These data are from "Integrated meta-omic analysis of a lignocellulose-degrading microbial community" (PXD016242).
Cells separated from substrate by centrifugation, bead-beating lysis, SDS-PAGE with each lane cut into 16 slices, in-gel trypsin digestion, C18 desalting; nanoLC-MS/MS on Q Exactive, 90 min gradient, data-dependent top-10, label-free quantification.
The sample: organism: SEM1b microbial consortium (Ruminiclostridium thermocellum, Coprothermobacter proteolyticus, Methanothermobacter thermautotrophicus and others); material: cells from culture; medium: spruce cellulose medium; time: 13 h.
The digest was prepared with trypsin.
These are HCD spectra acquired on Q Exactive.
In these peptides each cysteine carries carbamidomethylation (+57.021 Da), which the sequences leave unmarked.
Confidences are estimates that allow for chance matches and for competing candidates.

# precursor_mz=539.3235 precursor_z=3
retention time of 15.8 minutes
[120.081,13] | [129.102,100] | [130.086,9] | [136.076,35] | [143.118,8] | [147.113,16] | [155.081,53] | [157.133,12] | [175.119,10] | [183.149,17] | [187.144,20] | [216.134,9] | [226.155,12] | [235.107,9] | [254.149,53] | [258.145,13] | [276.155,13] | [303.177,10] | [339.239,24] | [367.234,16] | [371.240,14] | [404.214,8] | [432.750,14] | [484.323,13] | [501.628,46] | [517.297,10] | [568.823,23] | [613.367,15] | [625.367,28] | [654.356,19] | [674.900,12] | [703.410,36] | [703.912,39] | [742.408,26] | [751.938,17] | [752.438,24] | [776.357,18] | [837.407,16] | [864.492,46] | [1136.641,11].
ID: IPGVIGSKPIHLQEK (very strong)
PTMs: none
Formula: C74H126N20O20
Calculated mass: 1614.9457 Da
Explained intensity: 67%
Bonds covered: 11 of 14
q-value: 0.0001
Taxon: Acetivibrio thermocellus
Observed mass: 1614.949 Da
Annotated peaks:
[120.081,13] (?) | [129.102,100] (y1-H2O) | [130.086,9] (y1-NH3) | [136.076,35] (?) | [143.118,8] (?) | [147.113,16] (y1) | [155.081,53] (?) | [157.133,12] (?) | [175.119,10] (?) | [183.149,17] (a2) | [187.144,20] (?) | [216.134,9] (?) | [226.155,12] (?) | [235.107,9] (?) | [254.149,53] (internal-PGV) | [258.145,13] (y2-H2O) | [276.155,13] (y2) | [303.177,10] (?) | [339.239,24] (a4) | [367.234,16] (b4) | [371.240,14] (?) | [404.214,8] (y3) | [432.750,14] (y7^2) | [484.323,13] (?) | [501.628,46] (y14^3) | [517.297,10] (y4) | [568.823,23] (y10^2) | [613.367,15] (?) | [625.367,28] (y11^2) | [654.356,19] (y5) | [674.900,12] (y12^2) | [703.410,36] (y13^2) | [703.912,39] (y13^2 13C) | [742.408,26] (?) | [751.938,17] (y14^2) | [752.438,24] (y14^2 13C) | [776.357,18] (?) | [837.407,16] (?) | [864.492,46] (y7) | [1136.641,11] (y10).